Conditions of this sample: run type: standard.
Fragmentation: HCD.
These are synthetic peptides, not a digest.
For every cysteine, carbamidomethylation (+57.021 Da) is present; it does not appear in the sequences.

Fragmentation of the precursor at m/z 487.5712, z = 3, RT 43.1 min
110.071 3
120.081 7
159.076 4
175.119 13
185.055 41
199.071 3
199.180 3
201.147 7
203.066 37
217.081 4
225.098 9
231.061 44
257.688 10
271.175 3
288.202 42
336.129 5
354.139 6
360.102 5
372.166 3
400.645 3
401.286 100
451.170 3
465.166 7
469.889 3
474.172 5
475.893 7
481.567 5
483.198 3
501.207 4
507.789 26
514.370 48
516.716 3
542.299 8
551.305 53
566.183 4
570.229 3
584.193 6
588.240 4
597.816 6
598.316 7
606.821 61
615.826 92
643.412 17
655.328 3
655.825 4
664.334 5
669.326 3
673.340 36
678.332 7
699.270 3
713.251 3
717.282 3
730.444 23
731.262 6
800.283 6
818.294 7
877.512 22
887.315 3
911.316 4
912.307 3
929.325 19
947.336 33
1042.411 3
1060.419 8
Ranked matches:
#1 DDESHFSEILLR (prob. 0.99)
PTMs: none; Chemical formula: C63H97N17O23; Theoretical neutral mass: 1459.6943 Da; Bonds covered: 11 of 11; Neutral mass: 1459.692 Da; Residues the ladder does not order: none
Identified fragments: Imm-H 110.071; Imm-F 120.081; y1 175.119; ES-H2O internal 199.071; y3++ 201.147; a2 203.066; ES internal 217.081; SH internal 225.098; b2 231.061; y4++ 257.688; y2-NH3 271.175; y2 288.202; ESH-H2O internal 336.129; ESH internal 354.139; b3 360.102; SHF internal 372.166; b7-H2O++ 400.645; y3 401.286; b8-H2O++ 465.166; b8++ 474.172; prec-H2O+++ 481.567; ESHF internal 501.207; y8++ 507.789; y4 514.370; y9-H2O++ 542.299; y9++ 551.305; b5-H2O 566.183; b5 584.193; y10-H2O++ 606.821; y10++ 615.826; y5 643.412; y11-H2O++ 664.334; y11++ 673.340; b6-H2O 713.251; y6 730.444; b6 731.262; b7-H2O 800.283; b7 818.294; y7 877.512; b8-H2O 929.325; b8 947.336; b9-H2O 1042.411; b9 1060.419